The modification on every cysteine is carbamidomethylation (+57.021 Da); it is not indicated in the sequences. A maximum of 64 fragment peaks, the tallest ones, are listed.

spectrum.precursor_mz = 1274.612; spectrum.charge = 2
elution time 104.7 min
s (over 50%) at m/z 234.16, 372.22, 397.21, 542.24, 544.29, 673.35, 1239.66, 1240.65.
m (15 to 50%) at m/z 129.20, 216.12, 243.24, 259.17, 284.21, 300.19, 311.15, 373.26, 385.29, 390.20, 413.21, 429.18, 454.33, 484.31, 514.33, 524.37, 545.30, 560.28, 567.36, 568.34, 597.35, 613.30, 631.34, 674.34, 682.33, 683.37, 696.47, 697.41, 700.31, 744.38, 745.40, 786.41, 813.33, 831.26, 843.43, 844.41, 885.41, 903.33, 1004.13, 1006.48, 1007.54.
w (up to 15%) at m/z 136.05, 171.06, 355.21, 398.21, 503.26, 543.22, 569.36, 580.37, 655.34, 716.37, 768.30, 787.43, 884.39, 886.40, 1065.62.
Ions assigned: 1239.66 is y10, 1240.65 is y10 isotope, 673.35 is y5 or b6, 397.21 is y3, 544.29 is y4, 234.16 is y2, 542.24 is b5, 284.21 is b3, 413.21 is b4, 786.41 is y6, 744.38 is b7, 514.33 is a5, 885.41 is y7, 1004.13 is y17++, 545.30 is y4 isotope, 524.37 is b5-H2O, 385.29 is a4, 129.20 is y1-H2O, 216.12 is y2-H2O, 813.33 is b8-H2O, 745.40 is b7 isotope, 831.26 is b8, 655.34 is b6-H2O or y5-H2O, 886.40 is y7 isotope, 398.21 is y3 isotope, 716.37 is a7, 787.43 is y6 isotope, 171.06 is b2, 884.39 is b9-H2O, 1065.62 is b10, 543.22 is b5 isotope, 136.05 is Y immonium
Call: GLIEEMASAYEDPKEVIEFYSK (99%)
Mods: none
Molecular formula: C115H174N24O39S
Theoretical neutral mass: 2547.2091 Da
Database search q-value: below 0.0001
Residues whose order the peaks leave open: G1-L2, M6-A7, A9-Y10, E11-D12, P13-E15, I17-E18, S21-K22

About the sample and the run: Experimental condition: organism: Salmonella enterica serovar Typhimurium; material: cells; medium: M9CA medium with glucose. The enzyme used for digestion was trypsin. Instrument = Orbitrap Fusion Lumos. Expect fragment mass errors of up to 0.5 m/z.